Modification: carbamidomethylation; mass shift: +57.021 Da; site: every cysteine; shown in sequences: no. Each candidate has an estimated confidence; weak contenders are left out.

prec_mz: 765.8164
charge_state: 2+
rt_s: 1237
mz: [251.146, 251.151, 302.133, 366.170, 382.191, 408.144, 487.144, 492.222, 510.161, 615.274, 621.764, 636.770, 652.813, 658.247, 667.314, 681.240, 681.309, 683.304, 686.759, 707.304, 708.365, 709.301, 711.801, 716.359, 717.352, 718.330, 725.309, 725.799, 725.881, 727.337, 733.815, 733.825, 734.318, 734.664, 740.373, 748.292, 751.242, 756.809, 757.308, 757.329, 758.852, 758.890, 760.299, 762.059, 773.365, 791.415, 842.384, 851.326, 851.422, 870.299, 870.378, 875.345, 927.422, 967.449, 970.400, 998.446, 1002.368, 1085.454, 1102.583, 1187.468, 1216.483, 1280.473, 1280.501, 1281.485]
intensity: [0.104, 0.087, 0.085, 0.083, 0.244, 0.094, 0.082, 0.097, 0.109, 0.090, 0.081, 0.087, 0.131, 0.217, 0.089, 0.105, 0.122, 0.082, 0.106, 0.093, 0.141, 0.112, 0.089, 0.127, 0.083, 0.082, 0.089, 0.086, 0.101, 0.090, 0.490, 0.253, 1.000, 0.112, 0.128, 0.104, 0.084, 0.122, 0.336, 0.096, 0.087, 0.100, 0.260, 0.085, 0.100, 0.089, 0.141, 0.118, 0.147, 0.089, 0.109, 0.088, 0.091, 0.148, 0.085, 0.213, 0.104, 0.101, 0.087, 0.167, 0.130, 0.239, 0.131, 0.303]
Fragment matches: 751.242 y(5); 1280.473 y(10); 251.151 b(2) +HI; 382.191 b(3) +M; 681.309 b(6) +GQN; 851.422 b(8) +VA; 1216.483 y(10)-CH4SO; 733.815 p-CH4SO++; 756.809 p-H2O++; 757.308 p-NH3++; 1281.485 y(10) 13C
Candidate peptides:
1) HIMGQNVADY[+79.9663]M[+15.9949]R | probable, 90%
PTMs: phosphorylation on Y10 and oxidation on M11 | Molecular formula: C60H96N19O22PS2 | Monoisotopic mass: 1529.6156 Da | Intensity explained: 25% | Cleavages seen: 5 of 11 | From protein: Large ribosomal subunit protein uL18 (RPL5, P46777) | Measured neutral mass: 1529.618 Da

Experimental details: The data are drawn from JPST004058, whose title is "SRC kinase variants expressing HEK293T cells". The sample under study is from Homo sapiens. Conditions of this sample: strain: HEK293T; material: cell lysate; extract: TiO2 phosphopeptide enrichment. Protein cleavage by trypsin.